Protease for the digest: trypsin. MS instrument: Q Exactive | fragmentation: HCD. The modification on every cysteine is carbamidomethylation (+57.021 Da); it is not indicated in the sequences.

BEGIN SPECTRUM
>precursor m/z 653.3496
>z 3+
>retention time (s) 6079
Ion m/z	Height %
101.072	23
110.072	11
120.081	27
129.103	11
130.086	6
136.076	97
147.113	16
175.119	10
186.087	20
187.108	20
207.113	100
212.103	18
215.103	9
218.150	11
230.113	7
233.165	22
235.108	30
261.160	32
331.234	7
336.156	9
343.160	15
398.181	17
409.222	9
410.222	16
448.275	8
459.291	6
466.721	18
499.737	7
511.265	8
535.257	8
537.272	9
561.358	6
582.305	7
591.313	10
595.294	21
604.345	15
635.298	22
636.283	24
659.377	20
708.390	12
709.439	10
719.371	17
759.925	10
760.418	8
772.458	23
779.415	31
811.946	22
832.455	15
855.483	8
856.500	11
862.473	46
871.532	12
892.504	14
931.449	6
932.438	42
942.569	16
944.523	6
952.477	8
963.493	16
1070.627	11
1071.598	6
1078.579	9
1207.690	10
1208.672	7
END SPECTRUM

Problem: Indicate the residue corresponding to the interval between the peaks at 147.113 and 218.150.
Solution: Gap: 71.037 | Match: alanine (A) | Residue mass: 71.037

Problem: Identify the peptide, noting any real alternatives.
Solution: AYTSQSIHQAVIAEQLAK [confident]

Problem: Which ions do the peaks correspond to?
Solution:
- 147.113: y1
- 218.150: y2
- 331.234: y3
- 459.291: y4
- 659.377: y6
- 772.458: y7
- 871.532: y8
- 942.569: y9
- 1070.627: y10
- 1207.690: y11
- 604.345: y11²⁺
- 811.946: y15²⁺
- 862.473: y16²⁺
- 235.108: b2
- 336.156: b3
- 129.103: y1-H2O
- 130.086: y1-NH3
- 759.925: y14-NH3²⁺
- 499.737: b9-H2O²⁺
- 535.257: b10-H2O²⁺
- 207.113: a2
- 101.072: imm Q
- 110.072: imm H
- 136.076: imm Y

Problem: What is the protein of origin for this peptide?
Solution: Conserved oligomeric Golgi complex subunit 5 (COG5, A0A8V0Y2F8, Gallus gallus), residues 158 to 175.

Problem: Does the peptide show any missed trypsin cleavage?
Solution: Zero missed sites.

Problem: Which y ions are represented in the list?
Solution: y1, y2, y3, y4, y6, y7, y8, y9, y10, y11, y15 and y16.

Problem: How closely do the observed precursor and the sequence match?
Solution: By calculation the m/z is 653.3496, which means an error of 0.0 ppm.